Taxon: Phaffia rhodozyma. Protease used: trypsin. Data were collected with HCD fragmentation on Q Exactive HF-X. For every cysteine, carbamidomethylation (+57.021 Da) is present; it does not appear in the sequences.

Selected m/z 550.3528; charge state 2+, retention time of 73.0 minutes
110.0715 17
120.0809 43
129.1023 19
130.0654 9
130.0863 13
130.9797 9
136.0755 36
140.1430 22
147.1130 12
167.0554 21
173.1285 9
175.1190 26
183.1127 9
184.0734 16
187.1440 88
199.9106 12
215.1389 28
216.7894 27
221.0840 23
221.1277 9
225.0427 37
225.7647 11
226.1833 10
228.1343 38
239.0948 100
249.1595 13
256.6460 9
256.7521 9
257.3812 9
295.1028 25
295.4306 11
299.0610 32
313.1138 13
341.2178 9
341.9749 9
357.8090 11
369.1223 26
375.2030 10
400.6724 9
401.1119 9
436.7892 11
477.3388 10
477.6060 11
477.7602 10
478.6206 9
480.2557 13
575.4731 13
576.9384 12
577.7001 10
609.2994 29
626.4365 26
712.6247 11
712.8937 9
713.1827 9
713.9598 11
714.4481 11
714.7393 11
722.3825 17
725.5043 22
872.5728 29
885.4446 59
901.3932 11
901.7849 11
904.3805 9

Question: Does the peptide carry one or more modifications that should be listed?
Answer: None.

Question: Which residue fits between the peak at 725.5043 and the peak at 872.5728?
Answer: Delta = 147.0685; match: phenylalanine (F) (residue mass 147.0684).

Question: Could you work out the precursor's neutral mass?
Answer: With 1.00728 as the proton mass, (m/z − 1.00728) × 2 = 1098.691 Da.

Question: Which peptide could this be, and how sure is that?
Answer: LNFVLRPLK
Match confidence: 0.99
Not ruled out: none

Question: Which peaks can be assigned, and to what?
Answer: 120.0809 is imm. F | 129.1023 is y(1)-H2O | 130.0863 is y(1)-NH3 | 147.1130 is y(1) | 228.1343 is b(2) | 375.2030 is b(3) | 436.7892 is y(7)(2+) | 626.4365 is y(5) | 725.5043 is y(6) | 872.5728 is y(7)